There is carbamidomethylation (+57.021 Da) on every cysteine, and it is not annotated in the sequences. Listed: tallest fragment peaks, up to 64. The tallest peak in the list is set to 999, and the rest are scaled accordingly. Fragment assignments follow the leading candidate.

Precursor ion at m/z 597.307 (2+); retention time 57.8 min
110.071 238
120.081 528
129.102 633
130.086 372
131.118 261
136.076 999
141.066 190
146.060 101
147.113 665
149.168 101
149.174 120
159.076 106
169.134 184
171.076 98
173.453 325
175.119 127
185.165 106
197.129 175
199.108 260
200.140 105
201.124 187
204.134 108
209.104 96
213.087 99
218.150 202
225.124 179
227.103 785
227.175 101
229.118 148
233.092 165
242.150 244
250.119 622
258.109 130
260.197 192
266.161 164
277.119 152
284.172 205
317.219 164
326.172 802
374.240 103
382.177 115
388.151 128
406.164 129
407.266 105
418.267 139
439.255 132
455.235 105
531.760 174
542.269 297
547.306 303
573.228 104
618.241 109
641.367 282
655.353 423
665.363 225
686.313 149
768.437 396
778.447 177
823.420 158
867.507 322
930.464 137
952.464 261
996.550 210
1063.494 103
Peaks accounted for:
147.113  y1 +K
218.150  y2 +A
317.219  y3 +V
418.267  y4 +T
547.306  y5 +E
823.420  y7 +FE
952.464  y8 +E
242.150  b2 +IQ
129.102  y1-18
130.086  y1-17
200.140  y2-18
201.124  y2-17
1063.494  y9-17
531.760  y9-18^2+
225.124  b2-17
388.151  int EFE-18
406.164  int EFE
120.081  immonium F
Likeliest peptide: IQEFEETVAK (99%)
Theoretical neutral mass: 1192.5976 Da; Matched intensity: 31%; Backbone bonds with an ion: 7 of 9; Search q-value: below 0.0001; Protein match: UDP-4-keto-6-deoxy-N-acetylglucosamine 4-aminotransferase (pseC, D5RFF7); Location: 34-43
Further peaks fit a co-eluting peptide: VPEVLLSGNHK/2 at m/z 596.84, with b2 197.129, y2 284.172, b3 326.172, y4 455.235, y5 542.269, y6 655.353, y7 768.437, y8 867.507, y9 996.550

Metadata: The biological material was derived from Fusobacterium nucleatum subsp. nucleatum ATCC 23726. Sample conditions: strain: ATCC 23726; material: cells; genome: NZ_CP028109.1. Protease: trypsin. The peptide ions were fragmented by HCD; the mass spectrometer was Orbitrap Fusion.